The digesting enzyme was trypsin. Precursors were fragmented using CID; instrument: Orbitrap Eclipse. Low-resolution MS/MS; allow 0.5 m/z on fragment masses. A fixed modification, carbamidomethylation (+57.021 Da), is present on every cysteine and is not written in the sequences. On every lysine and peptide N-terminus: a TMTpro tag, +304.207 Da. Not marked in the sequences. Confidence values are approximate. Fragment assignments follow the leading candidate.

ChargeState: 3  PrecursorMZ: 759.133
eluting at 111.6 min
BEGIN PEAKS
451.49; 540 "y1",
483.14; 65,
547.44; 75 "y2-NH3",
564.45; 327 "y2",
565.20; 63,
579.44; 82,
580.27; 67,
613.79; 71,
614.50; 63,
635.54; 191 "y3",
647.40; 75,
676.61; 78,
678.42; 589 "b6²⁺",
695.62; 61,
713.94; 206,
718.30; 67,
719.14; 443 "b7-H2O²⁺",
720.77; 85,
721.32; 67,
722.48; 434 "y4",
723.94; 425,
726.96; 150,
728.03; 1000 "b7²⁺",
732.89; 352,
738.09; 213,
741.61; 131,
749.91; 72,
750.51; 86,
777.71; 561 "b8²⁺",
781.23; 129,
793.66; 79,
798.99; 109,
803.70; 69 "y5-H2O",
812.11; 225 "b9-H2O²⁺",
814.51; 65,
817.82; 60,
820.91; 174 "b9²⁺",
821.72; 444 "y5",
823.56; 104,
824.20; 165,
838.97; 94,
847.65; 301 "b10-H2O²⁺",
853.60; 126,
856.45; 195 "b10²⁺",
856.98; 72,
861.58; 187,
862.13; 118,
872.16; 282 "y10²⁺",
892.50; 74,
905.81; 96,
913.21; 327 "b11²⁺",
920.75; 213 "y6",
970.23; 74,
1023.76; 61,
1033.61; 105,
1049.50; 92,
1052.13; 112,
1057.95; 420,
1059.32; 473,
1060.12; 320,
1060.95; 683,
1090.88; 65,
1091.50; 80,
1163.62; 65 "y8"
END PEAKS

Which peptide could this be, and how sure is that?
LDKFNEVVSALK 0.99

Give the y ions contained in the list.
y1, y2, y3, y4, y5, y6, y8 and y10.

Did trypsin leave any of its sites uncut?
No cut occurred after K3, so the count is 1.

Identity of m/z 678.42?
At m/z 678.42 the ion is b6²⁺, which denotes the first 6 residues (LDKFNE), charge 2+.